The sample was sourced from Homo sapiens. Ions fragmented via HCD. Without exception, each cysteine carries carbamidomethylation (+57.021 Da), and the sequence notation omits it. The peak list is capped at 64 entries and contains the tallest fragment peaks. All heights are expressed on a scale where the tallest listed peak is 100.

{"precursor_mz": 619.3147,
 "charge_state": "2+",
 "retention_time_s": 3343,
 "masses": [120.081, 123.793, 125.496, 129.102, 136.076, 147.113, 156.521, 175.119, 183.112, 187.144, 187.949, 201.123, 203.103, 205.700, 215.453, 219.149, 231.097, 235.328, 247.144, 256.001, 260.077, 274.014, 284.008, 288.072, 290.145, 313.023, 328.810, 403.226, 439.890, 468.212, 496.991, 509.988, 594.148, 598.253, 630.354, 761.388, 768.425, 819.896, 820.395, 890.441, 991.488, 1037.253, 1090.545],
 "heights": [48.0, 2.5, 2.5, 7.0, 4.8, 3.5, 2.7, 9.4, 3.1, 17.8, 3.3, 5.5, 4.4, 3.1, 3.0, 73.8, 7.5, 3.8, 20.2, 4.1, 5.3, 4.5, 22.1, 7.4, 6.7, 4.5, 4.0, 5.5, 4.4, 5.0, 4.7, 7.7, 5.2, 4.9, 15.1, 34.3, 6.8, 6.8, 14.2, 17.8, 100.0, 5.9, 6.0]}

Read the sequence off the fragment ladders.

Precursor neutral mass is 1236.615 Da (m/z 619.3147, charge state 2+).

y ions read from the C-terminal end; the starting point is water plus a proton (19.018):
y1 175.119: +156.101 = R
y2 290.145: +115.026 = D
y3 403.226: +113.081 = L/I
y5 630.354: +227.128 = possibly A + R, or L/I + N, or Q + V (order not shown)
y6 761.388: +131.034 = M
y7 890.441: +129.053 = E
y8 991.488: +101.047 = T
y9 1090.545: +99.057 = V
From the end of the y ladder to the whole peptide (MH+): 147.08 = F

That gives FVTEM(227.128 Da)LDR; these steps do not settle the rest. L is written for L/I.

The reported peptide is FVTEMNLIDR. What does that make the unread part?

The gap of 227.128 is NL, calculated 227.127.
Its calculated mass is 1236.617 Da, and the precursor gives 1236.615.

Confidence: very strong, 99%
Identified fragments:
ion	m/z
y1	175.12
y2	290.15
y3	403.23
y5	630.35
y6	761.39
y7	890.44
y8	991.49
y9	1090.55
b2	247.14
a2	219.15
int VT-H2O	183.11
int VT	201.12
int TE-CO	203.10
int TE	231.10
imm(F)	120.08